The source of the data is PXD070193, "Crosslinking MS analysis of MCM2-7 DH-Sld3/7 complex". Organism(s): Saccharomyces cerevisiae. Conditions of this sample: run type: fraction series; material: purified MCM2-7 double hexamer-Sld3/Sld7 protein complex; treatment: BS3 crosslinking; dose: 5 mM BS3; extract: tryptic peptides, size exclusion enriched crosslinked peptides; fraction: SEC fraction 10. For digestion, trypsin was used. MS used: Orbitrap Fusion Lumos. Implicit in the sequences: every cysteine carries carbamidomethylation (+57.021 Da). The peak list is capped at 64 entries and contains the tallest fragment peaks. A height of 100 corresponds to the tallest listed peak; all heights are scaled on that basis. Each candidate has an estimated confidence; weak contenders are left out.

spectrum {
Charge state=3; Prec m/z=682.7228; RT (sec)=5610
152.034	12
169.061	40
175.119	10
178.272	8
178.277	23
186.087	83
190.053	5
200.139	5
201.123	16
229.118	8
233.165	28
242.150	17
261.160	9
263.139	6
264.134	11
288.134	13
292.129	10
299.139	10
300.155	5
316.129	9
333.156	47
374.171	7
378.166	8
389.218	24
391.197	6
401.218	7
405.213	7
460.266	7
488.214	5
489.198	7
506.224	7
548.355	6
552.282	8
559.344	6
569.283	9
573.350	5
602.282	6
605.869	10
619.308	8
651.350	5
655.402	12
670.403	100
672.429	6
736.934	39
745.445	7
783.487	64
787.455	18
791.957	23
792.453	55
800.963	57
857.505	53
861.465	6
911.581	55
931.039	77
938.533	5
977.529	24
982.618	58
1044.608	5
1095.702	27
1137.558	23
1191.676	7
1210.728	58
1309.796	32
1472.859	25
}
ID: GQFIQYVDLAKLPLWVR, near certain
Modifications: none
Chemical formula: C99H152N24O23
Monoisotopic mass: 2045.1462 Da
Precursor error: +0.2 ppm
Matched intensity: 83%
Cleavages seen: 14 of 16
Protein's organism: Saccharomyces cerevisiae
Stretches of unproven order: G1-Q2, W15-V16
Interpreted peaks:
  169.061 b(2)-NH3
  175.119 y(1)
  186.087 b(2)
  200.139 AK internal
  201.123 DL-CO internal
  229.118 DL internal
  233.165 FI-CO internal
  242.150 IQ internal
  261.160 FI internal
  263.139 YV internal
  264.134 QY-CO internal
  292.129 QY internal
  300.155 DLA internal
  316.129 b(3)-NH3
  333.156 b(3)
  378.166 YVD internal
  389.218 QFI internal
  391.197 QYV internal
  405.213 IQY internal
  460.266 y(3)
  506.224 QYVD internal
  548.355 y(9)++
  552.282 FIQY internal
  573.350 y(4)
  605.869 y(10)++
  655.402 y(11)++
  670.403 y(5)
  736.934 y(12)++
  783.487 y(6)
  791.957 y(13)-H2O++
  792.453 y(13)-NH3++
  800.963 y(13)++
  857.505 y(14)++
  911.581 y(7)
  931.039 y(15)++
  982.618 y(8)
  1095.702 y(9)
  1210.728 y(10)
  1309.796 y(11)
  1472.859 y(12)